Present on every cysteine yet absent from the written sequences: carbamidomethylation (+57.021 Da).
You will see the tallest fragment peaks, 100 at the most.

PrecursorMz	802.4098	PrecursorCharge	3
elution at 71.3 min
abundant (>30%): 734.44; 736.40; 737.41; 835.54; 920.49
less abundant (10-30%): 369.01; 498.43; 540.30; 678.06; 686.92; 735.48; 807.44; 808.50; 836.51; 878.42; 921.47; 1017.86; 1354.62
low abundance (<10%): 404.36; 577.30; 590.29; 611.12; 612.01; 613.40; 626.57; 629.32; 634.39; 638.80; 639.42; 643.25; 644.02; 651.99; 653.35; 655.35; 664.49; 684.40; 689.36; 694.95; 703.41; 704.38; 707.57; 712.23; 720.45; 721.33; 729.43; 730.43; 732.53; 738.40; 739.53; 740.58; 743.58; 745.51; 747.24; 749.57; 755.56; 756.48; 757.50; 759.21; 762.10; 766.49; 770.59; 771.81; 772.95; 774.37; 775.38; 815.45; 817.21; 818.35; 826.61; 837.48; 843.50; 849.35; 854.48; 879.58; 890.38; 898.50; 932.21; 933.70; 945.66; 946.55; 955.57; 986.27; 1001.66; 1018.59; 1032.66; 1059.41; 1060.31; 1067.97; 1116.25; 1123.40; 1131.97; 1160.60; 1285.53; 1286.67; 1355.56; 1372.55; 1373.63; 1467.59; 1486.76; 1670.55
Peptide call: [-17.0265]-QKGNEPQIEDYSIIAPGFFIR - almost certain, 99%
Mods: cyclisation to pyroglutamate on the N-terminus
Chemical formula: C111H165N27O33
Monoisotopic mass: 2404.2063 Da
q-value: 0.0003
Protein match: ABC transporter (TCDM_08166, V5D8T8)
Protein positions: 30-50
Taxon: Trypanosoma cruzi
Precursor neutral mass: 2404.208 Da
Residues whose order the peaks leave open: Q1-E5, P6-I8, E9-Y11, G17-R21
Ions assigned:
369.01,y6^2+
540.30,b5
634.39,b11-H2O^2+
639.42,y5
643.25,b11^2+
678.06,b12-H2O^2+
686.92,b12^2+
734.44,b13-H2O^2+
736.40,y6
737.41,y6 M+1
755.56,y13-H2O^2+
807.44,y7
808.50,y7 M+1
835.54,b15^2+
878.42,b8
879.58,b8 M+1
920.49,y8
921.47,y8 M+1
1285.53,b11
1286.67,b11 M+1
1354.62,b12-H2O
1372.55,b12
1373.63,b12 M+1

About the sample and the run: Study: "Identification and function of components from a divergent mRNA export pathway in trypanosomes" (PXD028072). Sample species: Trypanosoma cruzi Dm28c. Conditions of this sample: strain: Dm28c; genotype: wild type. The proteins underwent trypsin digestion. Mass spectrometer: LTQ Orbitrap XL ETD. Fragment masses are of low resolution, good to about 0.5 m/z.